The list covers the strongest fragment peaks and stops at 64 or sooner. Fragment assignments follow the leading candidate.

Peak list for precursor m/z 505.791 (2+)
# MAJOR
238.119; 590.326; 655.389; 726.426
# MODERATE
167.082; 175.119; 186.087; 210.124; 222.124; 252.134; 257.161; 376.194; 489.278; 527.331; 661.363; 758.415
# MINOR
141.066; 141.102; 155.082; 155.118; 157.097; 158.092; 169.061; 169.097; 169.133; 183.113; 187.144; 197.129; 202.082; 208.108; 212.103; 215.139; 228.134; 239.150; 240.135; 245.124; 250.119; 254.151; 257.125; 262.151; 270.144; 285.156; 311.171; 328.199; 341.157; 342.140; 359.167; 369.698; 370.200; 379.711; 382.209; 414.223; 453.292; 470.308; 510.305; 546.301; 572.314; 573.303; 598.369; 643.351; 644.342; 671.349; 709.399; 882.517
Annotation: y1 +R = 175.119 | y4 +PVV = 470.308 | y5 +G = 527.331 | y6 +A = 598.369 | y7 +G = 655.389 | y7++ = 328.199 | y8 +A = 726.426 | y10 +GV = 882.517 | b3 +GAG = 186.087 | b4 +V = 285.156 | y2-NH3 = 257.161 | y5-NH3 = 510.305 | y8-NH3 = 709.399 | a3 = 158.092 | int. AGV = 228.134 | int. GPV = 254.151 | int. AGAG = 257.125
Possible identities: {"GAGVAGAGPVVR": "secure, 99%"}
Modifications: none | Calculated mass: 1009.5669 Da | Intensity explained: 37% | Taxon: Equus caballus | Observed mass: 1009.567 Da | Specificity: one end was not made by the enzyme | Residues whose order the peaks leave open: G1-A2, P9-V11

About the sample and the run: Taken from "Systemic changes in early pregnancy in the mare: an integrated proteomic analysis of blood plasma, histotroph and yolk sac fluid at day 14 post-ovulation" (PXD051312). The sample material stems from Equus caballus. The peptides come from proteins digested with trypsin. Note that fragmentation was by HCD.